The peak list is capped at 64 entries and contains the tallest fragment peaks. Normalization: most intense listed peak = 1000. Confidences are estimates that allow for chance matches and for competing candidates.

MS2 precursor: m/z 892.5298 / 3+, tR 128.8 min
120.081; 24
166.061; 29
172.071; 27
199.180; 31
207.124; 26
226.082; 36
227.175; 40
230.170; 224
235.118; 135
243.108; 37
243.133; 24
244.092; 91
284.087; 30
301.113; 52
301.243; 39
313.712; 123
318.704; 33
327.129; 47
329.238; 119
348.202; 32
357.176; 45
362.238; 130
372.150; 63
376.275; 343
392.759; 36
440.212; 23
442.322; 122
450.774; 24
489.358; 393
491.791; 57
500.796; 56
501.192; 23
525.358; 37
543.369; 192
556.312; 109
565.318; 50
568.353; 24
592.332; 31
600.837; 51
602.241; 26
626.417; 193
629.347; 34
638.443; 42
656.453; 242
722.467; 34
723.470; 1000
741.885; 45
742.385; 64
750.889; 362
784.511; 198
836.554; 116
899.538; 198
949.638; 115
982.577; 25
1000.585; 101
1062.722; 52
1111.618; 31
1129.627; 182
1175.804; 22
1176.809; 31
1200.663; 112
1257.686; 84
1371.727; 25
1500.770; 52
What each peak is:
- y1, 376.275
- y2, 489.358
- y3, 626.417
- y3^2, 313.712
- y4, 723.470
- y4^2, 362.238
- y5, 836.554
- y6, 949.638
- y7, 1062.722
- y8, 1175.804
- b1, 329.238
- b2, 442.322
- b3, 543.369
- b4, 656.453
- b5, 784.511
- b6, 899.538
- b7, 1000.585
- b8, 1129.627
- b9, 1200.663
- b10, 1257.686
- b11, 1371.727
- b12, 1500.770
- b3-H2O, 525.358
- b4-H2O, 638.443
- b7-H2O, 982.577
- b8-H2O, 1111.618
- a1, 301.243
- GN internal, 172.071
- LI-CO internal, 199.180
- PH-CO internal, 207.124
- LI internal, 227.175
- PH internal, 235.118
- AGN internal, 243.108
- EL internal, 243.133
- QD internal, 244.092
- GNE internal, 301.113
- LPH internal, 348.202
- IQD internal, 357.176
- EAGN internal, 372.150
- intact tag, 230.170
- y8+i, 1176.809
Proposed peptide: [TMT6plex]-VITIQDTEAGNELILLPHLK[TMT6plex]
Est. probability: 0.99
Competing matches: -
Chemical formula: C116[13C]8H209N27[15N]2O35
Bonds covered: 19 of 19
Precursor neutral mass: 2674.568 Da
Order taken from the database: none

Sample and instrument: The sample is from Drosophila melanogaster. Sample conditions: run type: fraction series; strain: w1118; material: thorax (skeletal muscle), male; mixed conditions: age 1 week and 8 weeks; fraction: 1. The enzyme used for digestion was trypsin. Note that the data were acquired on Orbitrap Fusion with HCD fragmentation.